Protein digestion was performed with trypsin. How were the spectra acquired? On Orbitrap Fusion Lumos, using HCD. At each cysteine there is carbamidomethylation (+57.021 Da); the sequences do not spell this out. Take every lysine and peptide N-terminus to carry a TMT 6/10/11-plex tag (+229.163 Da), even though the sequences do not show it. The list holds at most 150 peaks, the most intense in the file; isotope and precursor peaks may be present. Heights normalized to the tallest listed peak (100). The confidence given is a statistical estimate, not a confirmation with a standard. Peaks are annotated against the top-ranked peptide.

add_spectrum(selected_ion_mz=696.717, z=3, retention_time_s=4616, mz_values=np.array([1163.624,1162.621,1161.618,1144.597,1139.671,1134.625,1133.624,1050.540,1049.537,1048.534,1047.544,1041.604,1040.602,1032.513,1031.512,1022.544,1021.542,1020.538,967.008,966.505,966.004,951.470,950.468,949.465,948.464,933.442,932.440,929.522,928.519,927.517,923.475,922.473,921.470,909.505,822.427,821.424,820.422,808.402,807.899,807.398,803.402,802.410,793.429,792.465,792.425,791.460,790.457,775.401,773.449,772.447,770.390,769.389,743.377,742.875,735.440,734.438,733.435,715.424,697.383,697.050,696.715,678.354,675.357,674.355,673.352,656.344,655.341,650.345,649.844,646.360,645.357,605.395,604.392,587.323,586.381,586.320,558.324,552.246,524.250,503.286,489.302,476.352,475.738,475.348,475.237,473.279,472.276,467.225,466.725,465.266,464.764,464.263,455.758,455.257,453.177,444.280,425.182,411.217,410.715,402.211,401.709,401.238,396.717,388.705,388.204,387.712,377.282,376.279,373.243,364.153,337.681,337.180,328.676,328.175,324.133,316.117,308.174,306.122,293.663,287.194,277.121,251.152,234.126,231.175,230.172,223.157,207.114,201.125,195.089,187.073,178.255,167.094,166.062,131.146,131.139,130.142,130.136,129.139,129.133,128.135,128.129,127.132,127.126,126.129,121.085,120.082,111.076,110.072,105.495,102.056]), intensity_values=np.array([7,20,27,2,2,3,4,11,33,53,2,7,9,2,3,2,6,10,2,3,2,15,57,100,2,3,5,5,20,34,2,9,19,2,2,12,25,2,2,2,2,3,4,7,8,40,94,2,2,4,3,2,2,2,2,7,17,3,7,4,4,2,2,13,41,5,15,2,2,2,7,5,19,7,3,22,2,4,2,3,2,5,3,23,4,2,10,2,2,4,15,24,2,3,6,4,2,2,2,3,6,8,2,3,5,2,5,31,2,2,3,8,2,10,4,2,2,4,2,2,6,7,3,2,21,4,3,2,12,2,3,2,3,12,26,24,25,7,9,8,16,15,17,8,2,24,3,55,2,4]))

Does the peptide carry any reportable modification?
No, there is none to report.

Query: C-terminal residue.
The residue is lysine (K).

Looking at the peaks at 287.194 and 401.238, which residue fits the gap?
A difference of 114.044 is observed; it matches asparagine (N), residue mass 114.043.

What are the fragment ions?
| m/z | ion |
|---|---|
| 949.465 | b7 |
| 790.457 | y5 |
| 950.468 | b7 iso1 |
| 110.072 | immonium H |
| 1048.534 | b8 |
| 673.352 | b5 |
| 791.460 | y5 iso1 |
| 927.517 | y6 |
| 1049.537 | b8 iso1 |
| 376.279 | y1 |
| 1161.618 | b9 |
| 131.139 | tag reporter |
| 130.136 | tag reporter |
| 820.422 | b6 |
| 130.142 | tag reporter |
| 464.263 | y6^2 |
| 120.082 | immonium F |
| 475.348 | y2 |
| 586.320 | b4 |
| 230.172 | cleaved tag |
| 1162.621 | b9 iso1 |
| 928.519 | y6 iso1 |
| 921.470 | a7 |
| 604.392 | y3 |
| 733.435 | y4 |
| 127.126 | tag reporter |
| 128.129 | tag reporter |
| 655.341 | b5-H2O |
| 127.132 | tag reporter |
| 464.764 | y6^2 iso1 |
| 951.470 | b7 iso2 |
| 674.355 | b5 iso1 |
| 195.089 | internal-HG |
| 131.146 | tag reporter |
| 821.424 | b6 iso1 |
| 1050.540 | b8 iso2 |
| 472.276 | b3 |
| 1020.538 | a8 |
| 129.133 | tag reporter |
| 922.473 | a7 iso1 |
| 1040.602 | y7 |
| 126.129 | tag reporter |
| 128.135 | tag reporter |
| 401.238 | b2 |
| 792.425 | a6 |
| 645.357 | a5 |
| 734.438 | y4 iso1 |
| 697.383 | precursor^3 iso2 |
| 251.152 | internal-LH |
| 1041.604 | y7 iso1 |
| 129.139 | tag reporter |
| 1163.624 | b9 iso2 |
| 587.323 | b4 iso1 |
| 792.465 | y5 iso2 |
| 453.177 | internal-HGEE |
| 1021.542 | a8 iso1 |
| 277.121 | internal-FE |
| 605.395 | y3 iso1 |
| 932.440 | b7-NH3 |
| 476.352 | y2 iso1 |
| 929.522 | y6 iso2 |
| 656.344 | b5-H2O iso1 |
| 377.282 | y1 iso1 |
| 324.133 | internal-HGE |
| 306.122 | internal-HGE-H2O |
| 444.280 | a3 |
| 1133.624 | a9 |
| 465.266 | y6^2 iso2 |
| 102.056 | immonium E |
| 772.447 | y5-H2O |
| 696.715 | precursor^3 |
| 697.050 | precursor^3 iso1 |
| 223.157 | internal-LH-CO |
| 793.429 | a6 iso1 |
| 111.076 | immonium H iso1 |
| 933.442 | b7-NH3 iso1 |
| 586.381 | y3-H2O |
| 802.410 | b6-H2O |
| 1031.512 | b8-NH3 |
| 455.257 | y6-H2O^2 |
| 715.424 | y4-H2O |
| 1134.625 | a9 iso1 |
| 308.174 | internal-LHG |
| 187.073 | internal-GE |
| 909.505 | y6-H2O |
| 287.194 | b1 |
| 121.085 | immonium F iso1 |
| 167.094 | internal-HG-CO |
| 923.475 | a7 iso2 |
| 1139.671 | y8 |
| 803.402 | b6-NH3 |
| 1144.597 | b9-NH3 |
| 742.875 | b12^2 |
| 473.279 | b3 iso1 |
| 364.153 | internal-SFE |
| 316.117 | internal-GEE |
| 675.357 | b5 iso2 |
| 649.844 | b10^2 |
| 650.345 | b10^2 iso1 |
| 646.360 | a5 iso1 |
| 231.175 | cleaved tag iso1 |
| 1022.544 | a8 iso2 |
| 807.398 | b13^2 |
| 807.899 | b13^2 iso1 |
| 455.758 | y6-H2O^2 iso1 |
| 822.427 | b6 iso2 |
| 373.243 | a2 |
| 743.377 | b12^2 iso1 |
| 678.354 | b11^2 |
| 773.449 | y5-H2O iso1 |
| 735.440 | y4 iso2 |
| 808.402 | b13^2 iso2 |
| 558.324 | a4 |
| 1032.513 | b8-NH3 iso1 |

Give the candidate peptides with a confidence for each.
1) GNANSFEVLHGEEVK | 99%

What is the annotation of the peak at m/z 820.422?
The signal at m/z 820.422 corresponds to b6, namely the first 6 residues (GNANSF), charge 1+.

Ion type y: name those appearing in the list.
y1, y2, y3, y4, y5, y6, y7 and y8.

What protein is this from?
Ubiquitin-associated-domain-containing protein (Dhaf_2232, B8FSQ4), residues 104 to 118.